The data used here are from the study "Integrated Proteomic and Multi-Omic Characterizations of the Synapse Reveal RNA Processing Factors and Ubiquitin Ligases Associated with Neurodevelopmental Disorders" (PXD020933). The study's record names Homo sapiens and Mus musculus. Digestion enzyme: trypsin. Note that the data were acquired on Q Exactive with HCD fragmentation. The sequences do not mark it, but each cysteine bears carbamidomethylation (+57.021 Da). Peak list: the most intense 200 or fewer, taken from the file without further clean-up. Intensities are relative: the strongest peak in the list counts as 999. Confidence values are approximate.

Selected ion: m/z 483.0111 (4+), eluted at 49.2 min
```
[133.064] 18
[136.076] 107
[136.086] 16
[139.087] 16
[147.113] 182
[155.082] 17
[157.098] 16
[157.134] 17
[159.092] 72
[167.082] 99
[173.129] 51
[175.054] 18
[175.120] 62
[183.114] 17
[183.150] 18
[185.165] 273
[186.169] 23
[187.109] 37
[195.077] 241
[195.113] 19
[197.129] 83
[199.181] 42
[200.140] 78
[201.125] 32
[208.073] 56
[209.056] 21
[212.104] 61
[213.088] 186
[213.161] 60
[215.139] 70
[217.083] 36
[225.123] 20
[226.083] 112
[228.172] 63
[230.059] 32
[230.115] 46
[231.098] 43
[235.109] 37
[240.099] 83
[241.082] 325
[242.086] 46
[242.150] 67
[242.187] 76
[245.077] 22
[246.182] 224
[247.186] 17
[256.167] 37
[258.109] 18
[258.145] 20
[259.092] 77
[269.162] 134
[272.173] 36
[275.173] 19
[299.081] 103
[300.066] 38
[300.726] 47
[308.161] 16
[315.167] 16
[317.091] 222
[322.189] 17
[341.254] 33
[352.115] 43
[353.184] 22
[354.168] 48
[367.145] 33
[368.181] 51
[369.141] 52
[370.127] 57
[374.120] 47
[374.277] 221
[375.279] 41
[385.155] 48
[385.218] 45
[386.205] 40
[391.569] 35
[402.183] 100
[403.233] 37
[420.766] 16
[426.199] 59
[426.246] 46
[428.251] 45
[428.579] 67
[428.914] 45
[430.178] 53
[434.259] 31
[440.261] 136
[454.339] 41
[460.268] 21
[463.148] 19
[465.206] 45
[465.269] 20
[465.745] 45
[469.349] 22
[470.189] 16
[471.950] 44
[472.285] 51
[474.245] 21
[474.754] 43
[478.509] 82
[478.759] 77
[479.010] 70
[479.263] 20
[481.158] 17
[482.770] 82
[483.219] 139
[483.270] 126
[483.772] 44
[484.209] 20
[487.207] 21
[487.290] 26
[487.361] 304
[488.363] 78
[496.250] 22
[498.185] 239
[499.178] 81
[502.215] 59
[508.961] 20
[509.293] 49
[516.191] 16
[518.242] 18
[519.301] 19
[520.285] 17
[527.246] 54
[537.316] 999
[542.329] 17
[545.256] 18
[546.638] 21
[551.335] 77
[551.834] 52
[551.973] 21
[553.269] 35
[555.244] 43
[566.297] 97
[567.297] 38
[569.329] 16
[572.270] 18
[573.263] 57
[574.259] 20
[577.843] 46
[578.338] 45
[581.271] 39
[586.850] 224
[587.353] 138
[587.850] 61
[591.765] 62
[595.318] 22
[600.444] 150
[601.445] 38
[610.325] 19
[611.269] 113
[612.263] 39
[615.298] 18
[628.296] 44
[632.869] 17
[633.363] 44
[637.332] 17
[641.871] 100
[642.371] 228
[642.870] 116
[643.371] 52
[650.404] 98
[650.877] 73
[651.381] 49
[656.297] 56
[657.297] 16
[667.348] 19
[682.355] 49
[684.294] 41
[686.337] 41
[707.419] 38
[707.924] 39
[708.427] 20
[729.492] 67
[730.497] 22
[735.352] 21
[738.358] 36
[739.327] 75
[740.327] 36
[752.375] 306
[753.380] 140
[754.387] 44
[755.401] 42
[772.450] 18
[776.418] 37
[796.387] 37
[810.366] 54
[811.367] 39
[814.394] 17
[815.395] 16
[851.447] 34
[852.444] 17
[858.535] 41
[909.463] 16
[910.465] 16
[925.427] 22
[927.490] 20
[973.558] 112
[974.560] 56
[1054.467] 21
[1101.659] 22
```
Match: QEEELQAKDEELLKVK
Confidence: almost certain, 99%
Modifications: none
Monoisotopic mass: 1928.0102 Da
Intensity explained: 40%
Bond coverage: 13 of 15
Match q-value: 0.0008
Stretches of unproven order: Q1-E2
Fragment annotation:
- b(2)-NH3, 241.082
- y(4), 487.361
- b(4)-H2O, 498.185
- y(11)-NH3++, 642.371
- y(10)++, 586.850
- y(2), 246.182
- y(3), 374.277
- y(1), 147.113
- y(5), 600.444
- y(10)++ 13C, 587.353
- y(11)-NH3++ 13C, 642.870
- b(5)-H2O, 611.269
- y(8), 973.558
- y(11)-H2O++, 641.871
- b(2)-H2O, 240.099
- precursor-H2O++++, 478.509
- y(4) 13C, 488.363
- precursor-NH3++++, 478.759
- y(9)++, 551.335
- b(6)-H2O, 739.327
- y(11)++, 650.877
- precursor-NH3++++ 13C, 479.010
- y(6), 729.492
- y(2)-H2O, 228.172
- b(10)-H2O++, 591.765
- y(10)++ 13C2, 587.850
- KDEE internal, 502.215
- b(3)-NH3, 370.127
- y(8) 13C, 974.560
- b(11)-H2O++, 656.297
- b(9)-H2O++, 527.246
- b(7)-H2O, 810.366
- b(3)-H2O, 369.141
- y(9)++ 13C, 551.834
- y(11)-NH3++ 13C2, 643.371
- y(12)+++ 13C, 472.285
- y(11)++ 13C, 651.381
- DEE internal, 374.120
- y(5)++, 300.726
- y(10)-H2O++, 577.843
- b(2)-NH3 13C, 242.086
- a(2), 230.115
- y(12)+++, 471.950
- y(3) 13C, 375.279
- LLKV internal, 454.339
- y(7), 858.535
- b(7)-H2O 13C, 811.367
- y(12)++ 13C, 707.924
- y(5) 13C, 601.445
- y(12)++, 707.419
- b(6)-H2O 13C, 740.327
- y(10)+++, 391.569
- LKV internal, 341.254
- y(11)+++, 434.259
- y(8)++, 487.290
- y(9), 1101.659
- y(6) 13C, 730.497
- y(4)-H2O, 469.349
- b(9)-NH3, 1054.467
- DEEL internal, 487.207
- y(12)++ 13C2, 708.427
- precursor-NH3++++ 13C2, 479.263
- b(2), 258.109
- y(2) 13C, 247.186
- y(9)-H2O++, 542.329
- y(7)-H2O++, 420.766
- AKD internal, 315.167
- b(4), 516.191